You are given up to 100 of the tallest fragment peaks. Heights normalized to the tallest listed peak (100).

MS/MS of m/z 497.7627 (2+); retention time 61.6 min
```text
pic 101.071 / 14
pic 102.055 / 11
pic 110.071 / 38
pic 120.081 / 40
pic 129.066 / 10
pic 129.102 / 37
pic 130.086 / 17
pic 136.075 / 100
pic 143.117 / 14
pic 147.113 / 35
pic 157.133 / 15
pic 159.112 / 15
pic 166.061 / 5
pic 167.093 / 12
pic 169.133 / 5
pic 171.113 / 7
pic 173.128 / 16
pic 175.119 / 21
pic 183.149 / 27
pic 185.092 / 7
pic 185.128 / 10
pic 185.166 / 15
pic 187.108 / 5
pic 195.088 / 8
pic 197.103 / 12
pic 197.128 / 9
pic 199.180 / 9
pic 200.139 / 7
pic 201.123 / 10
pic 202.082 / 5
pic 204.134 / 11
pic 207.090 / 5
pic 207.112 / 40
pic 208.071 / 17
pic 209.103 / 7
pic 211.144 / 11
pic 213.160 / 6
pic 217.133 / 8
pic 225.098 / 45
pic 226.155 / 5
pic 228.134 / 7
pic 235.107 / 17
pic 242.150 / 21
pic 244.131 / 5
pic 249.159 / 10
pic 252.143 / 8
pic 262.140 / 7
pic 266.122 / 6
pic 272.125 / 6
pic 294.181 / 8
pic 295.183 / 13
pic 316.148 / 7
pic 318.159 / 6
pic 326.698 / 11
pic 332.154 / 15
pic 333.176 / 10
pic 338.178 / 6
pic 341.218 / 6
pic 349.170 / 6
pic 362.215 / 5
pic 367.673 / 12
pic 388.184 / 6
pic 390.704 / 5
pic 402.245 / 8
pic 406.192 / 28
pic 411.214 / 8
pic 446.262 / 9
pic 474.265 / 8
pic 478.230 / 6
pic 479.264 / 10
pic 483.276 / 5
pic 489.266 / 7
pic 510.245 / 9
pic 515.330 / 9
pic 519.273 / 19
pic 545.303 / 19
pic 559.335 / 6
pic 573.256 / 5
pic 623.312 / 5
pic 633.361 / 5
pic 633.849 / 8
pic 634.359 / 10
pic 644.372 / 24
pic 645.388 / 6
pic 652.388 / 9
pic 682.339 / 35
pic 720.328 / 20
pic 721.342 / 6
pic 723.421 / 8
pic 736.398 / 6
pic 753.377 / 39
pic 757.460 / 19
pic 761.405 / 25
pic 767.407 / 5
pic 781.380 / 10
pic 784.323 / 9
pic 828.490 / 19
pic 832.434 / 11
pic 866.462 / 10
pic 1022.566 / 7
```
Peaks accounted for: y1 (147.113) | y2 (262.140) | y3 (349.170) | y4 (406.192) | y5 (519.273) | y6 (682.339) | y7 (753.377) | y8 (866.462) | b2 (129.066) | b3 (242.150) | y1-H2O (129.102) | y1-NH3 (130.086) | y2-H2O (244.131) | y4-H2O (388.184) | a2 (101.071) | immonium Y (136.075)
Peptide call: GALAYIGSDK [almost certain, 99%]
Molecular formula: C44H71N11O15
Calculated mass: 993.5131 Da
Precursor mass error: -2.3 ppm
Bond coverage: 8 of 9
Precursor neutral mass: 993.511 Da
Stretches of unproven order: G1-A2

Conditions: Proteins were digested with trypsin. Dissociation method: HCD.